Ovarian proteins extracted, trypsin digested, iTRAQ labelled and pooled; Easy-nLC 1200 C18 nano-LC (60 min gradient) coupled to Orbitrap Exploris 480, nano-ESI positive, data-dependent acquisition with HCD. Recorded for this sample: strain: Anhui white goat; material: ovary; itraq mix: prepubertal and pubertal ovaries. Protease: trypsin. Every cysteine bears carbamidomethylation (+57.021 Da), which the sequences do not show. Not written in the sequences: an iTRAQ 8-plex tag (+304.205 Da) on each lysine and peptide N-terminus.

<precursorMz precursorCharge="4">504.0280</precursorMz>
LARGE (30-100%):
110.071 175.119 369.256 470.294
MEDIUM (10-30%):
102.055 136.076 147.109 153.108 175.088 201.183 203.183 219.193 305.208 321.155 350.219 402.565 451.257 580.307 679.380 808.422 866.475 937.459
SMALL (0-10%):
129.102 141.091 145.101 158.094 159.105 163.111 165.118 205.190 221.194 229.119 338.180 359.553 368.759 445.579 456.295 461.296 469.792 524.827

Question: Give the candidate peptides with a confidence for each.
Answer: KW[Oxidation]HEEVEIYR
How sure: 0.90

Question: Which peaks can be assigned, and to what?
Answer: imm E = 102.055, imm H = 110.071, imm Y = 136.076, y1-NH3+ = 158.094, y1+ = 175.119, internal EV = 229.119, y2-NH3+ = 321.155, y2+ = 338.180, b3+++ = 359.553, b1++ = 369.256, b4+++ = 402.565, b5+++ = 445.579, y3+ = 451.257, b2-H2O++ = 461.296, b2++ = 470.294, y4+ = 580.307, y5+ = 679.380, y6+ = 808.422, y7+ = 937.459

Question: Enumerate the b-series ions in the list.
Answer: b1, b2, b3, b4 and b5.